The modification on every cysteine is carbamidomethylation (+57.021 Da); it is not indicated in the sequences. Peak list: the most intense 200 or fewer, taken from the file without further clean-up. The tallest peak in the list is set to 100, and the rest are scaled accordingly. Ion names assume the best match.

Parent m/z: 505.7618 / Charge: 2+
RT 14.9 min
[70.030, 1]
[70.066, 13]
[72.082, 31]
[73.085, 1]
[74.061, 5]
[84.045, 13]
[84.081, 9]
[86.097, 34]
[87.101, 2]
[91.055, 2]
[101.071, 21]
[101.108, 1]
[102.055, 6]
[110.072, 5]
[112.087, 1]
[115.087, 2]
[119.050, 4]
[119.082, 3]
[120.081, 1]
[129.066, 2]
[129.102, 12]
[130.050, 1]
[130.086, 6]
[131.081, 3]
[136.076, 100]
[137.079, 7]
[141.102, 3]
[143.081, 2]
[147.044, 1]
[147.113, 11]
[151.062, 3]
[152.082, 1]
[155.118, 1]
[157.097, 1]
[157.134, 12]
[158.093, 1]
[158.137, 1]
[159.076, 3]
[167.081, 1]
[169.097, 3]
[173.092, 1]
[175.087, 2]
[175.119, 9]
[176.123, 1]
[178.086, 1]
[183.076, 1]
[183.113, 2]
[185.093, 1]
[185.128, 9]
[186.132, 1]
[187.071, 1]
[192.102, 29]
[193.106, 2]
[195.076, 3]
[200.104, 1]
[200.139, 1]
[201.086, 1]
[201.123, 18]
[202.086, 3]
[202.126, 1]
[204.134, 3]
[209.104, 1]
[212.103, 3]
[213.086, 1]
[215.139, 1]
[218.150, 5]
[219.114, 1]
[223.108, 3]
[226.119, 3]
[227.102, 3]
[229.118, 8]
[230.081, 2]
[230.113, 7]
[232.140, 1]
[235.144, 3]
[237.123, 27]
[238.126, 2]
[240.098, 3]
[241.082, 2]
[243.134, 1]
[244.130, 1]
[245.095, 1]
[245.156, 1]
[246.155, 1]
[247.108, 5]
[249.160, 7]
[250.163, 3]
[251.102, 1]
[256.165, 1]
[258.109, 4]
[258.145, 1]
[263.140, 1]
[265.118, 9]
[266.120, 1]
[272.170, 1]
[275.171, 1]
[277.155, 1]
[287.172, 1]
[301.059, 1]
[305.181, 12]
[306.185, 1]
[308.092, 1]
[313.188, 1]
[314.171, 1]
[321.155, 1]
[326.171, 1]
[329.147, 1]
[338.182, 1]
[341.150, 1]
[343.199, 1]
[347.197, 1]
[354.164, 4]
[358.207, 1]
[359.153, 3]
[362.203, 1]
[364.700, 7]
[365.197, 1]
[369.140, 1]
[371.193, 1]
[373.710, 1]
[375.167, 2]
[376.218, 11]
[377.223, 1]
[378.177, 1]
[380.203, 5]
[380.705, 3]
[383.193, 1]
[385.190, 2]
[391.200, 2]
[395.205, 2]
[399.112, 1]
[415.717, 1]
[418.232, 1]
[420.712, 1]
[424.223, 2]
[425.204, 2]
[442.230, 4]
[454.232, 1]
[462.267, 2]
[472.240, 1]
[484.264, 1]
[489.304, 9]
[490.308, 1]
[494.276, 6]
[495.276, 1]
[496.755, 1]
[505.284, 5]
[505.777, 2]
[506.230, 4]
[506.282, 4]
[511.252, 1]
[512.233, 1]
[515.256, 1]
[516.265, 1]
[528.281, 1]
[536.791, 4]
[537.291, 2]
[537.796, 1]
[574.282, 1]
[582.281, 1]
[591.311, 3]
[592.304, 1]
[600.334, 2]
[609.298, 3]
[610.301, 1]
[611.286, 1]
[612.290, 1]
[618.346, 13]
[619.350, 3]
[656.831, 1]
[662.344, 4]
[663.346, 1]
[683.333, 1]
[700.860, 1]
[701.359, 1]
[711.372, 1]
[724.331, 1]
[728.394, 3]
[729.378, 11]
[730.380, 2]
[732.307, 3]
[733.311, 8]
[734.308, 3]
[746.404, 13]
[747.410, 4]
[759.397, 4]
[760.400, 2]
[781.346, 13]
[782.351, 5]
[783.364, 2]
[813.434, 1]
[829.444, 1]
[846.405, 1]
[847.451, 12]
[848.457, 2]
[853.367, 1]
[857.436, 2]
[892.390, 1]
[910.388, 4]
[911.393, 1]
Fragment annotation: 136.076 is imm(Y); 86.097 is imm(L/I); 237.123 is a2+; 101.071 is imm(Q); 201.123 is y2-NH3+; 618.346 is y6+; 84.045 is imm(E-H2O); 746.404 is y7+; 305.181 is y3+; 157.134 is int. LA-CO; 129.102 is y1-H2O+; 847.451 is y8+; 147.113 is y1+; 729.378 is y7-NH3+; 376.218 is y4+; 185.128 is int. LA; 84.081 is imm(K-NH3); 265.118 is b2+; 489.304 is y5+; 364.700 is y7-H2O++; 137.079 is imm(Y) iso1; 230.113 is int. TQ; 102.055 is imm(E); 130.086 is y1-NH3+; 74.061 is imm(T); 218.150 is y2+; 247.108 is b2-H2O+; 258.109 is int. QE; 442.230 is int. QELA; 747.410 is y7+ iso1; 728.394 is y7-H2O+; 619.350 is y6+ iso1; 359.153 is int. TQE; 159.076 is int. AS; 212.103 is int. TQ-H2O; 131.081 is int. AS-CO; 240.098 is int. QE-H2O; 87.101 is imm(L/I) iso1; 848.457 is y8+ iso1; 600.334 is y6-H2O+; 238.126 is a2+ iso1; 730.380 is y7-NH3+ iso1; 375.167 is b3-H2O+; 496.755 is prec-H2O++; 371.193 is int. QEL; 158.137 is int. LA-CO iso1; 202.126 is y2-NH3+ iso1; 358.207 is y4-H2O+; 243.134 is int. EL; 829.444 is y8-H2O+; 472.240 is int. TQEL; 101.108 is imm(K); 490.308 is y5+ iso1; 200.139 is y2-H2O+; 186.132 is int. LA iso1; 306.185 is y3+ iso1; 215.139 is int. EL-CO; 266.120 is b2+ iso1; 846.405 is b8-H2O+; 415.717 is y8-NH3++; 377.223 is y4+ iso1; 314.171 is int. ELA; 287.172 is y3-H2O+; 245.156 is y5++; 343.199 is int. LASA
Ranked matches:
1. YTQELASAK [99%]
Modifications: none
Elemental formula: C44H71N11O16
Bond coverage: 8 of 8
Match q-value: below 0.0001
Order taken from the database: none

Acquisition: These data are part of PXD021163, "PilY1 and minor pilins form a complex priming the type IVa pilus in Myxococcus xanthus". The sample was taken from Myxococcus xanthus DK 1622. The sample: strain: DK1622 derivative. Enzyme used for proteolysis: trypsin. The mass spectrometer used for acquisition was Q Exactive.